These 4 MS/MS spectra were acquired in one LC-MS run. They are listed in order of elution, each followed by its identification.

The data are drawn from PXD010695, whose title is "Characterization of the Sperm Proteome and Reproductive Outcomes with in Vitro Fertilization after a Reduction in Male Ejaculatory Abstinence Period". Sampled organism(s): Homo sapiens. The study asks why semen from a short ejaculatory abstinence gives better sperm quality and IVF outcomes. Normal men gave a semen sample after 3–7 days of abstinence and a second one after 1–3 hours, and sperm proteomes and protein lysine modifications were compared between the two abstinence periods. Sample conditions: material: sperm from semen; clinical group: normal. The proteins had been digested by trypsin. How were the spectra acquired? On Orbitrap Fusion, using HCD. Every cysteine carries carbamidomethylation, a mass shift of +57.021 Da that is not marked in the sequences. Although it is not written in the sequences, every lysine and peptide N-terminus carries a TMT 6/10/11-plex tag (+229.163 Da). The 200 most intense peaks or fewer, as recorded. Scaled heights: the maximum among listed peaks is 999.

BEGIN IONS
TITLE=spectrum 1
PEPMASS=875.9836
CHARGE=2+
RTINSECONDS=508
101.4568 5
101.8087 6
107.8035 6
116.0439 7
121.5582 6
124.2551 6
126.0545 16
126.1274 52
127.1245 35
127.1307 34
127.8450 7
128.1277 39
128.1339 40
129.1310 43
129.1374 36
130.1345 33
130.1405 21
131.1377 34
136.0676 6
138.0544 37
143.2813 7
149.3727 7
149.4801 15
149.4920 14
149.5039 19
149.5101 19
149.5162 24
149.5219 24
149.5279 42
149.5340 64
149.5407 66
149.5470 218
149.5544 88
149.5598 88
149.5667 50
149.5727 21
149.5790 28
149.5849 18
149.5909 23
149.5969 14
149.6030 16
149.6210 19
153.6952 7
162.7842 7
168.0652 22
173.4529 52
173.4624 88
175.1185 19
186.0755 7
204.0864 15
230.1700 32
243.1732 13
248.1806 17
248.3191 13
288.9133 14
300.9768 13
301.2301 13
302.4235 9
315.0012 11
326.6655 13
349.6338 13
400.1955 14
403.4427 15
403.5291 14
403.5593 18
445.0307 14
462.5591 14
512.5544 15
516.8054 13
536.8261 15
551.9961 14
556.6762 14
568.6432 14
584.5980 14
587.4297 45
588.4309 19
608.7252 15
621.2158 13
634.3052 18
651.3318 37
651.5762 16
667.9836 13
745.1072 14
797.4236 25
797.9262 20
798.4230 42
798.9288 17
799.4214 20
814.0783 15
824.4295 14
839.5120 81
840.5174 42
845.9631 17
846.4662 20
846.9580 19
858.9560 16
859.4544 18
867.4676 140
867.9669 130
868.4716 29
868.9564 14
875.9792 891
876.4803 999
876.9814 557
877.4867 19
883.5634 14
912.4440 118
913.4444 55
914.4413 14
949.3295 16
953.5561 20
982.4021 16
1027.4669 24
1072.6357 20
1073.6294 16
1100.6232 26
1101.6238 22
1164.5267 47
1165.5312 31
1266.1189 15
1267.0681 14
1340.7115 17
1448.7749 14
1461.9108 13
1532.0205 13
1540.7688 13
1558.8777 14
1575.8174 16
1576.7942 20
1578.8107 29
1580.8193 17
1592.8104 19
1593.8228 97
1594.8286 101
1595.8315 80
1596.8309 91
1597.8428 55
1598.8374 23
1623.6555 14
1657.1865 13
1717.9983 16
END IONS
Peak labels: 175.1185 y1 +R, 651.3318 y5, 912.4440 y7 +NF, 1027.4669 y8 +D, 1164.5267 y9 +H, 587.4297 b1 +K, 839.5120 b3 +HD, 953.5561 b4 +N, 1100.6232 b5 +F, 1448.7749 b8 +PHN, 400.1955 y3-NH3, 634.3052 y5-NH3, 867.4676 precursor-NH3 2+, 875.9792 precursor 2+, 230.1700 cleaved tag, 126.1274 reporter ion, 127.1245 reporter ion, 127.1307 reporter ion, 128.1277 reporter ion, 128.1339 reporter ion, 129.1310 reporter ion, 129.1374 reporter ion, 130.1345 reporter ion, 130.1405 reporter ion, 131.1377 reporter ion, 588.4309 b1 M+1, 840.5174 b3 M+1, 867.9669 precursor-NH3 2+ M+1, 868.4716 precursor-NH3 2+ M+2, 876.4803 precursor 2+ M+1, 876.9814 precursor 2+ M+2, 877.4867 precursor 2+ M+3, 913.4444 y7 M+1, 914.4413 y7 M+2, 1101.6238 b5 M+1, 1165.5312 y9 M+1
Putative peptide: KHDNFPHNQR 99%
Intensity explained: 60%; Protein match: Translin-associated protein X (TSNAX, Q99598); Protein positions: 14-23; Neutral mass: 1749.953 Da

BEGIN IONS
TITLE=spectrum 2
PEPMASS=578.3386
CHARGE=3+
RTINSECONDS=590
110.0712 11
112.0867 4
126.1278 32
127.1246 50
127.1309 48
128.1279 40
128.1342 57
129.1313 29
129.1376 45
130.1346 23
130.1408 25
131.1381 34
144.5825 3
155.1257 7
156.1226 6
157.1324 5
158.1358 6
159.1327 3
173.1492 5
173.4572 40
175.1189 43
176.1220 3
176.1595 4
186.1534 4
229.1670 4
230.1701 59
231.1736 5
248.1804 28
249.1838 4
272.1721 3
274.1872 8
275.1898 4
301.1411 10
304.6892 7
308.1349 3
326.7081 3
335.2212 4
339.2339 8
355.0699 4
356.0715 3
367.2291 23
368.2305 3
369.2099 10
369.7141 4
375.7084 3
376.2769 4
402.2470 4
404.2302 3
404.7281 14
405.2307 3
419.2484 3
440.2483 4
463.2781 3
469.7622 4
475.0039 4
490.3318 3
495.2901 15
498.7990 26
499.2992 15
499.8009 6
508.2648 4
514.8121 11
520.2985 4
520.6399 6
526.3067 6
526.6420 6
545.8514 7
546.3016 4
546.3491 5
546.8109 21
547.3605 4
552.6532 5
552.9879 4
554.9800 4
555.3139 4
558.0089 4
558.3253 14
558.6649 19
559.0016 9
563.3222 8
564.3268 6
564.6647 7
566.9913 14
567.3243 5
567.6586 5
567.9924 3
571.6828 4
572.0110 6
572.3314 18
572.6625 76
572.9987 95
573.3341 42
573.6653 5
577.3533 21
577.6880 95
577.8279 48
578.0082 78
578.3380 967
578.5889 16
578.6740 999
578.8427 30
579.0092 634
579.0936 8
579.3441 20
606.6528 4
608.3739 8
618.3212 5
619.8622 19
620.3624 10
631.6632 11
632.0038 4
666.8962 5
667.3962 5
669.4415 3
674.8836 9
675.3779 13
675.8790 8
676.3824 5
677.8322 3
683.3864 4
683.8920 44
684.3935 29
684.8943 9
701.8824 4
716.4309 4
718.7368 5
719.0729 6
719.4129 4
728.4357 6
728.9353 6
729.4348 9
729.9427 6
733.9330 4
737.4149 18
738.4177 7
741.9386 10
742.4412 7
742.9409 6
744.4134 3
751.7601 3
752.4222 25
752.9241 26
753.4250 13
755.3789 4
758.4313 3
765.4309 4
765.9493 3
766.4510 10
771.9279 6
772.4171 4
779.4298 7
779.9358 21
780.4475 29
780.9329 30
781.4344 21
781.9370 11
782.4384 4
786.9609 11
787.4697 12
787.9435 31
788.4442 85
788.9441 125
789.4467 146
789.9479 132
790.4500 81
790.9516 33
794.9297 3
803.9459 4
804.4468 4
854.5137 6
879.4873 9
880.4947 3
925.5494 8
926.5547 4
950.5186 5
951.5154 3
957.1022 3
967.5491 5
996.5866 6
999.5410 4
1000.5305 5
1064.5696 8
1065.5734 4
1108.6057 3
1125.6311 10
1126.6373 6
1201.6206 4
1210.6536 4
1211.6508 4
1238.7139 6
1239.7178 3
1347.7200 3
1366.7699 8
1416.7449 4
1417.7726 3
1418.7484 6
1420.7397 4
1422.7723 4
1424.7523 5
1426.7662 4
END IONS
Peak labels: 175.1189 y1 +R, 669.4415 y3 +HK, 335.2212 y3 2+, 854.5137 y5 +AN, 925.5494 y6 +A, 463.2781 y6 2+, 996.5866 y7 +A, 498.7990 y7 2+, 1125.6311 y8 +E, 563.3222 y8 2+, 1238.7139 y9 +L, 619.8622 y9 2+, 1366.7699 y10 +Q, 683.8920 y10 2+, 367.2291 b1 +H, 495.2901 b2 +Q, 608.3739 b3 +L, 304.6892 b3 2+, 737.4149 b4 +E, 369.2099 b4 2+, 404.7281 b5 2+ +A, 879.4873 b6 +A, 440.2483 b6 2+, 950.5186 b7 +A, 1064.5696 b8 +N, 1201.6206 b9 +H, 779.9358 b10 2+ +K, 326.7081 y3-NH3 2+, 766.4510 y4-NH3, 419.2484 y5-NH3 2+, 1108.6057 y8-NH3, 674.8836 y10-H2O 2+, 675.3779 y10-NH3 2+, 339.2339 a1, 572.3314 precursor-H2O 3+, 572.6625 precursor-NH3 3+, 578.3380 precursor 3+, 110.0712 imm H, 112.0867 imm R-NH3, 230.1701 cleaved tag, 126.1278 reporter ion, 127.1246 reporter ion, 127.1309 reporter ion, 128.1279 reporter ion, 128.1342 reporter ion, 129.1313 reporter ion, 129.1376 reporter ion, 130.1346 reporter ion, 130.1408 reporter ion, 131.1381 reporter ion, 176.1220 y1 M+1, 231.1736 cleaved tag M+1, 368.2305 b1 M+1, 369.7141 b4 2+ M+1, 405.2307 b5 2+ M+1, 499.2992 y7 2+ M+1, 499.8009 y7 2+ M+2, 572.9987 precursor-NH3 3+ M+1, 573.3341 precursor-NH3 3+ M+2, 573.6653 precursor-NH3 3+ M+3, 578.6740 precursor 3+ M+1, 579.0092 precursor 3+ M+2, 579.3441 precursor 3+ M+3, 620.3624 y9 2+ M+1, 675.8790 y10-NH3 2+ M+1, 676.3824 y10-NH3 2+ M+2, 684.3935 y10 2+ M+1, 684.8943 y10 2+ M+2, 738.4177 b4 M+1, 880.4947 b6 M+1, 926.5547 y6 M+1, 951.5154 b7 M+1, 1065.5734 b8 M+1, 1126.6373 y8 M+1, 1239.7178 y9 M+1
Putative peptide: HQLEAAANHKR 99%
Intensity explained: 69%; Protein match: Coiled-coil domain-containing protein 81 (CCDC81, Q6ZN84); Protein positions: 531-541; Neutral mass: 1731.994 Da

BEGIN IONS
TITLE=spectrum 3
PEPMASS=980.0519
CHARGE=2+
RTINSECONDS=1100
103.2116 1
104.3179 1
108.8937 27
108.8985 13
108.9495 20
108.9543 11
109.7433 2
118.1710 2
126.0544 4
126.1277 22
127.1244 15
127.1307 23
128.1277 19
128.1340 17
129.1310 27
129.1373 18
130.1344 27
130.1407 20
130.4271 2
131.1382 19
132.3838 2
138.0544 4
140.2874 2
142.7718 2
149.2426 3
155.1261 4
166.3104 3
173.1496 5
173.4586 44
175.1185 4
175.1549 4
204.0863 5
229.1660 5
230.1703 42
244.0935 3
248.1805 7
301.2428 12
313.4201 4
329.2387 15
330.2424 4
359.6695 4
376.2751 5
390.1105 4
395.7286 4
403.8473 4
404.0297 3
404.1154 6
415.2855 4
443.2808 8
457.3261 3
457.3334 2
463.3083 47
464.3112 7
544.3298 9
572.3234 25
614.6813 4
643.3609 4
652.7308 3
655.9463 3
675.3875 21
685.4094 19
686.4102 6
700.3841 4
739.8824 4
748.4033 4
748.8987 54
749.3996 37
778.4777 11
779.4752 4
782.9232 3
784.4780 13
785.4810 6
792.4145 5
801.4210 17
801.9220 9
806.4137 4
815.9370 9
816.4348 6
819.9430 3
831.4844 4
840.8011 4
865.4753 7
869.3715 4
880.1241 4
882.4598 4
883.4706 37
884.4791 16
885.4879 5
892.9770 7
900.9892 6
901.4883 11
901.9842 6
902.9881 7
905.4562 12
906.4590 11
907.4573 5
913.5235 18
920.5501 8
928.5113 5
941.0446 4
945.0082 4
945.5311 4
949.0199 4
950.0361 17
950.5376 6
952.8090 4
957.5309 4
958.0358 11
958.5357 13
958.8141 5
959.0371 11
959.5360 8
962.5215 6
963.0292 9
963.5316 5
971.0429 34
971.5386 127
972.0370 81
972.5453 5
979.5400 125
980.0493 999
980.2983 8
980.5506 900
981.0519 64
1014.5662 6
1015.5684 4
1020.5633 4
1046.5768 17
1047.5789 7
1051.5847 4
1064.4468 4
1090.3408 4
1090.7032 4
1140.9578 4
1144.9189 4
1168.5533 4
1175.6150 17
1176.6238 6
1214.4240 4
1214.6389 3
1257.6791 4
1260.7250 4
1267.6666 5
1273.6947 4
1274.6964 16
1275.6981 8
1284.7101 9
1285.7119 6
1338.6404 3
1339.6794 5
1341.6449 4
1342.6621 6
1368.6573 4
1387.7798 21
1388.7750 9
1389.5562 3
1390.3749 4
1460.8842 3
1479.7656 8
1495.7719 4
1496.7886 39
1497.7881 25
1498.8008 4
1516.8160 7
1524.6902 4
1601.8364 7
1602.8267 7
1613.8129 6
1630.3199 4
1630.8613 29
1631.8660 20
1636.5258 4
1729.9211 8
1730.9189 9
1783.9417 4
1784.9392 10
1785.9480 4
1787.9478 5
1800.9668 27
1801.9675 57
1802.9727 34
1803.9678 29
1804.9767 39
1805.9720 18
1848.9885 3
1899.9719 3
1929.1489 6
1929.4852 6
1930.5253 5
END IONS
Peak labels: 376.2751 y1 +K, 463.3083 y2 +S, 675.3875 y4 +PD, 831.4844 y5 +R, 945.5311 y6 +N, 1046.5768 y7 +T, 1175.6150 y8 +E, 1274.6964 y9 +V, 1387.7798 y10 +I, 1516.8160 y11 +E, 1630.8613 y12 +N, 815.9370 y12 2+, 329.2387 b1 +V, 443.2808 b2 +N, 572.3234 b3 +E, 685.4094 b4 +I, 784.4780 b5 +V, 913.5235 b6 +E, 1014.5662 b7 +T, 1284.7101 b9 +NR, 1496.7886 b11 +PD, 748.8987 b11 2+, 792.4145 b12 2+ +S, 928.5113 y6-NH3, 1479.7656 b11-NH3, 301.2428 a1, 415.2855 a2, 544.3298 a3, 971.0429 precursor-H2O 2+, 971.5386 precursor-NH3 2+, 980.0493 precursor 2+, 244.0935 NE internal, 230.1703 cleaved tag, 126.1277 reporter ion, 127.1244 reporter ion, 127.1307 reporter ion, 128.1277 reporter ion, 128.1340 reporter ion, 129.1310 reporter ion, 129.1373 reporter ion, 130.1344 reporter ion, 130.1407 reporter ion, 131.1382 reporter ion, 330.2424 b1 M+1, 464.3112 y2 M+1, 686.4102 b4 M+1, 749.3996 b11 2+ M+1, 785.4810 b5 M+1, 816.4348 y12 2+ M+1, 972.0370 precursor-NH3 2+ M+1, 972.5453 precursor-NH3 2+ M+2, 980.5506 precursor 2+ M+1, 981.0519 precursor 2+ M+2, 1015.5684 b7 M+1, 1047.5789 y7 M+1, 1176.6238 y8 M+1, 1275.6981 y9 M+1, 1285.7119 b9 M+1, 1388.7750 y10 M+1, 1497.7881 b11 M+1, 1498.8008 b11 M+2, 1631.8660 y12 M+1
Putative peptide: VNEIVETNRPDSK 99%
Intensity explained: 74%; Protein match: 26S proteasome non-ATPase regulatory subunit 6 (PSMD6, Q15008); Protein positions: 350-362; Neutral mass: 1958.089 Da

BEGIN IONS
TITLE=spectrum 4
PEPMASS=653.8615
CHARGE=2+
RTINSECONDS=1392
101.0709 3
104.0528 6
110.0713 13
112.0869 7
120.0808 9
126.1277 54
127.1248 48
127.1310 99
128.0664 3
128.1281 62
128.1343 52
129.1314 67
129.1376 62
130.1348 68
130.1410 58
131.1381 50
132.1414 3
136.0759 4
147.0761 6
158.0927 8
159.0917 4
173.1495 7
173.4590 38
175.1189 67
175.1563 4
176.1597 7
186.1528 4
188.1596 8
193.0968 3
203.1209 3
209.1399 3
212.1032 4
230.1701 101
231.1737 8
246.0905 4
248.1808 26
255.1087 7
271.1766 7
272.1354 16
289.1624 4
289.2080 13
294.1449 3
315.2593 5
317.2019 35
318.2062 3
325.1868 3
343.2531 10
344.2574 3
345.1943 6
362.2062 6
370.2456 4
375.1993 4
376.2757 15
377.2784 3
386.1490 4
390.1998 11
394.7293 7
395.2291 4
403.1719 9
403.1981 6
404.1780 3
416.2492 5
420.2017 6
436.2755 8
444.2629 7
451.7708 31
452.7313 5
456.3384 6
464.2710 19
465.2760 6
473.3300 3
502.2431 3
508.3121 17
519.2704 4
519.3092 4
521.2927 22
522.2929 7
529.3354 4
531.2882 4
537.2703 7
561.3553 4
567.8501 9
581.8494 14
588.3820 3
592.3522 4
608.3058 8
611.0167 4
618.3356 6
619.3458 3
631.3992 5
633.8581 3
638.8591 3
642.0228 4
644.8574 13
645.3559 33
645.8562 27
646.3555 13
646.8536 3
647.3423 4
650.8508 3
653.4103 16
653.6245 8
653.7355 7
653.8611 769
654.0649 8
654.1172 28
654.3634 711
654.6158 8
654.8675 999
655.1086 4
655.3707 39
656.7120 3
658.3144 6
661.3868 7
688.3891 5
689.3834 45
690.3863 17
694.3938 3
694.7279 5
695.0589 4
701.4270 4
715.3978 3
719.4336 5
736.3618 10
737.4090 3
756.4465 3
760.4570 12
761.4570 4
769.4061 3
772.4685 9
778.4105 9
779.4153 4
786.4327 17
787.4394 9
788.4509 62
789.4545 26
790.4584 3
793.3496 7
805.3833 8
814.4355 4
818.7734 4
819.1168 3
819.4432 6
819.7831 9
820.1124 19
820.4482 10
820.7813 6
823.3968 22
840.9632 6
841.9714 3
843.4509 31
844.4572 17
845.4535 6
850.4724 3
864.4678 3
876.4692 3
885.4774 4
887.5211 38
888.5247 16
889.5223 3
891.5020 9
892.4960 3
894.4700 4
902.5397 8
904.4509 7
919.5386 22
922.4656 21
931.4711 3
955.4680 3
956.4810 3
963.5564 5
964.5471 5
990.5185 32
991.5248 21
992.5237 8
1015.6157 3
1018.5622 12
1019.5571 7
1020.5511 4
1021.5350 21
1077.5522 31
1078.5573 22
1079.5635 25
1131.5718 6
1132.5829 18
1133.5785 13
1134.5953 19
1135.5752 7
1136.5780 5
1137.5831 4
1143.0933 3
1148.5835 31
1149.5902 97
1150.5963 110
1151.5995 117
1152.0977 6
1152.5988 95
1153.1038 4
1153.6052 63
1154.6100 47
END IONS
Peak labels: 175.1189 y1 +R, 289.1624 y2 +N, 420.2017 y3 +M, 519.2704 y4 +V, 345.1943 y6 2+ +AV, 786.4327 y7 +P, 843.4509 y8 +G, 990.5185 y9 +F, 317.2019 b1 +S, 464.2710 b2 +F, 521.2927 b3 +G, 689.3834 b5 +PA, 788.4509 b6 +V, 887.5211 b7 +V, 1018.5622 b8 +M, 158.0927 y1-NH3, 272.1354 y2-NH3, 403.1719 y3-NH3, 502.2431 y4-NH3, 769.4061 y7-NH3, 289.2080 a1, 436.2755 a2, 661.3868 a5, 760.4570 a6, 644.8574 precursor-H2O 2+, 653.8611 precursor 2+, 325.1868 GPAV internal, 104.0528 imm M, 112.0869 imm R-NH3, 120.0808 imm F, 230.1701 cleaved tag, 126.1277 reporter ion, 127.1248 reporter ion, 127.1310 reporter ion, 128.1281 reporter ion, 128.1343 reporter ion, 129.1314 reporter ion, 129.1376 reporter ion, 130.1348 reporter ion, 130.1410 reporter ion, 131.1381 reporter ion, 132.1414 reporter ion M+1, 231.1737 cleaved tag M+1, 318.2062 b1 M+1, 404.1780 y3-NH3 M+1, 465.2760 b2 M+1, 522.2929 b3 M+1, 654.3634 precursor 2+ M+1, 654.8675 precursor 2+ M+2, 655.3707 precursor 2+ M+3, 690.3863 b5 M+1, 761.4570 a6 M+1, 787.4394 y7 M+1, 789.4545 b6 M+1, 790.4584 b6 M+2, 844.4572 y8 M+1, 845.4535 y8 M+2, 888.5247 b7 M+1, 889.5223 b7 M+2, 991.5248 y9 M+1, 992.5237 y9 M+2, 1019.5571 b8 M+1
Putative peptide: SFGPAVVMNR 99%
Intensity explained: 71%; Protein match: Aquaporin-5 (AQP5, P55064); Protein positions: 189-198; Neutral mass: 1305.708 Da
Likely co-fragmented peptide: WLGESEK/2 at m/z 653.88, with 376.2757 y1, 529.3354 b2, 592.3522 y3, 715.3978 b4, 778.4105 y5, 891.5020 y6, 931.4711 b6